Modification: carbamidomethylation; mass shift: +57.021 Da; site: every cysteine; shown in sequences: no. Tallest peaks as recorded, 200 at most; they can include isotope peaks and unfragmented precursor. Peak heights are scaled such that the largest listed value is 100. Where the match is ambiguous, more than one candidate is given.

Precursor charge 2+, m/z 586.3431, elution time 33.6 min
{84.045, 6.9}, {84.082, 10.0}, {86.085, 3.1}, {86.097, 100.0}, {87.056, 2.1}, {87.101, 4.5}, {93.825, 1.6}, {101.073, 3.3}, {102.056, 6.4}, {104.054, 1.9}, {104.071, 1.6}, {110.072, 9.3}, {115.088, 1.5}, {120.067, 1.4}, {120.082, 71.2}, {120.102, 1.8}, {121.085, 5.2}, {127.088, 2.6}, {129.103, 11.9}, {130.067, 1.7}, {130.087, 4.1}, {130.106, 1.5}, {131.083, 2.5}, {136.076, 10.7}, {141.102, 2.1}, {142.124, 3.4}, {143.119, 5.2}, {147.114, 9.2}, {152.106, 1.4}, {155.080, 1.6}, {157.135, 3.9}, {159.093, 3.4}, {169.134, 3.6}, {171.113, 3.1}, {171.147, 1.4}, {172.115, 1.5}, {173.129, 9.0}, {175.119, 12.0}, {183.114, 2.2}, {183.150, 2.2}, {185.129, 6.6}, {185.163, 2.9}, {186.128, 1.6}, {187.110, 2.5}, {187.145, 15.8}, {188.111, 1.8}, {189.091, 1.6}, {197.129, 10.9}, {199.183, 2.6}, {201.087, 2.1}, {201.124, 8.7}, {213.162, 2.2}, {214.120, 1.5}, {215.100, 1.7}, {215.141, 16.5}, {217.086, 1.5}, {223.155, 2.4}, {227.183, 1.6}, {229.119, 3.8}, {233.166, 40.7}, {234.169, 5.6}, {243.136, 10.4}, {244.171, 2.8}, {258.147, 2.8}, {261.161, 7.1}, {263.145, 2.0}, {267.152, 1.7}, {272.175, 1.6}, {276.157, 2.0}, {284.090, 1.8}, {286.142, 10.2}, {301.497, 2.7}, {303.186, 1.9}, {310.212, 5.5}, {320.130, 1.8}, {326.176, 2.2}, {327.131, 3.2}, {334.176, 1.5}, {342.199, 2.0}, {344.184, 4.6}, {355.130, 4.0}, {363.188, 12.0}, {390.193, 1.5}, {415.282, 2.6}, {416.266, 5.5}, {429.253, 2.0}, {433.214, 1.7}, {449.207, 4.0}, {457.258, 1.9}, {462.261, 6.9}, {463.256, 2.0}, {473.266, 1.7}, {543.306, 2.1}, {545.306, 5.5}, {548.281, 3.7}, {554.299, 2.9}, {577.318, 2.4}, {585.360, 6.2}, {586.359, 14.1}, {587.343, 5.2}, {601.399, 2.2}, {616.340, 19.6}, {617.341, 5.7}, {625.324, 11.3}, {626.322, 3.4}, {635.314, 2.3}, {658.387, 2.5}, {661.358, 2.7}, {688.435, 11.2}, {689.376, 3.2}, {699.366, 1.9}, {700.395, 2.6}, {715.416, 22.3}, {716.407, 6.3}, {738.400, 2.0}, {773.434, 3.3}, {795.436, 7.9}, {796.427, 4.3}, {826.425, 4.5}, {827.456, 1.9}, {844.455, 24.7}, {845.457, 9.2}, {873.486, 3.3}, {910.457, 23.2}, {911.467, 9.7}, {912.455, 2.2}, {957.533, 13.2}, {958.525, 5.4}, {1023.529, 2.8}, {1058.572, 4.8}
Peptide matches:
1. LTIEVAELQR | confident
Mods: none
Theoretical neutral mass: 1170.6608 Da
Share of listed intensity explained: 36%
Backbone bonds with an ion: 8 of 9
Fragment annotation: 86.097 (immonium L/I); 844.455 (y7+); 715.416 (y6+); 616.340 (y5+); 215.141 (b2+); 187.145 (a2+); 957.533 (y8+); 175.119 (y1+); 197.129 (b2-H2O+); 845.457 (y7+ M+1); 84.045 (immonium E-H2O); 102.056 (immonium E); 617.341 (y5+ M+1); 310.212 (b3-H2O+); 416.266 (y3+); 545.306 (y4+); 1058.572 (y9+); 344.184 (internal-TIE); 87.101 (immonium L/I M+1); 101.073 (immonium Q); 738.400 (b7-H2O+); 457.258 (b4+)

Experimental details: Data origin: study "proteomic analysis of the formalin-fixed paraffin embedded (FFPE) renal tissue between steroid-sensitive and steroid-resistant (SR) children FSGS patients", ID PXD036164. Sample origin: Homo sapiens. Conditions of this sample: material: kidney biopsy, formalin-fixed paraffin-embedded; clinical group: focal segmental glomerulosclerosis (children). Digestion: trypsin. Fragment spectra were generated by HCD and measured on Q Exactive HF.